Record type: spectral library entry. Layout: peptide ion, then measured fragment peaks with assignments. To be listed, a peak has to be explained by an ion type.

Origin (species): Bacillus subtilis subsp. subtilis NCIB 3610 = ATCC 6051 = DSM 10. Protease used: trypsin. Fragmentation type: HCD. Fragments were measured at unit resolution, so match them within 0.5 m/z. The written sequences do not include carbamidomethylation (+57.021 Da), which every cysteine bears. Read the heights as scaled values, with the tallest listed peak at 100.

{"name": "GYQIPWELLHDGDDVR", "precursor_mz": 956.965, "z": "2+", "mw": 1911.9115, "mz_array": [221.0, 256.1, 274.2, 349.1, 350.1, 389.2, 434.1, 504.2, 561.1, 562.2, 676.1, 726.5, 813.2, 814.2, 846.4, 874.4, 926.3, 927.3, 1039.4, 1040.5, 1168.6, 1169.5], "intensity_array": [33, 9, 76, 100, 16, 18, 6, 4, 33, 10, 13, 64, 26, 9, 4, 4, 19, 7, 13, 5, 9, 4], "ann": ["b2", "y2-H2O", "y2", "b3", "b3 13C", "y3", "a4", "y4", "y5", "y5 13C", "y6", "y12++", "y7", "y7 13C", "a7", "b7", "y8", "y8 13C", "y9", "y9 13C", "y10", "y10 13C"]}
Assignment confidence: 0.99

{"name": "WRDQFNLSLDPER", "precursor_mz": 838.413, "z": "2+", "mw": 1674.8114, "mz_array": [287.1, 326.2, 343.1, 383.2, 384.2, 385.2, 401.2, 402.2, 441.2, 458.1, 516.2], "intensity_array": [2, 8, 5, 4, 12, 3, 100, 33, 2, 6, 3], "ann": ["y2-NH3", "b2-NH3", "b2", "y3-H2O", "y3-NH3", "y3-NH3 13C", "y3", "y3 13C", "b3-NH3", "b3", "y4"]}
Assignment confidence: 0.99

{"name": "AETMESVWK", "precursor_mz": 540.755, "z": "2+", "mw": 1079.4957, "mz_array": [201.0, 284.2, 302.1, 315.2, 333.1, 432.1, 440.9, 502.3, 519.2, 520.2, 531.9, 630.2, 648.2, 748.4, 779.3, 780.3, 880.4, 881.3, 991.4], "intensity_array": [64, 14, 18, 9, 92, 17, 11, 6, 44, 12, 23, 12, 61, 6, 42, 13, 100, 41, 9], "ann": ["b2", "b3-H2O", "b3", "y2-H2O", "y2", "y3", "y7++", "y4-NH3", "y4", "y4 13C", "precursor-H2O++", "y5-H2O", "y5", "b7", "y6", "y6 13C", "y7", "y7 13C", "y8-H2O"]}
Assignment confidence: 0.99

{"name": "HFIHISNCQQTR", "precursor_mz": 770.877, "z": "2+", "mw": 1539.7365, "mz_array": [257.2, 285.1, 380.2, 398.2, 399.0, 507.2, 532.1, 535.2, 572.5, 761.9, 806.2, 893.3, 894.4, 1009.4, 1143.5, 1144.6], "intensity_array": [54, 100, 88, 41, 14, 8, 10, 20, 8, 17, 7, 78, 19, 5, 69, 36], "ann": ["a2", "b2", "b3-H2O", "b3", "b3 13C", "a4", "y4", "b4", "y9++", "precursor-H2O++", "y6", "y7", "y7 13C", "b8", "y9", "y9 13C"]}
Assignment confidence: 0.99

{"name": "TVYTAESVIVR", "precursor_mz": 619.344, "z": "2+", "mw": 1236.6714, "mz_array": [201.1, 257.1, 364.2, 370.1, 387.2, 465.2, 486.3, 487.3, 573.3, 574.2, 702.3, 703.3, 773.3, 774.3, 856.4, 874.4, 875.4, 946.3, 1019.5, 1037.6, 1038.6], "intensity_array": [33, 5, 12, 3, 13, 7, 11, 4, 31, 6, 37, 11, 53, 22, 3, 61, 15, 4, 8, 100, 43], "ann": ["b2", "y2-NH3", "b3", "y3-NH3", "y3", "b4", "y4", "y4 13C", "y5", "y5 13C", "y6", "y6 13C", "y7", "y7 13C", "y8-H2O", "y8", "y8 13C", "b9-H2O", "y9-H2O", "y9", "y9 13C"]}
Assignment confidence: 0.99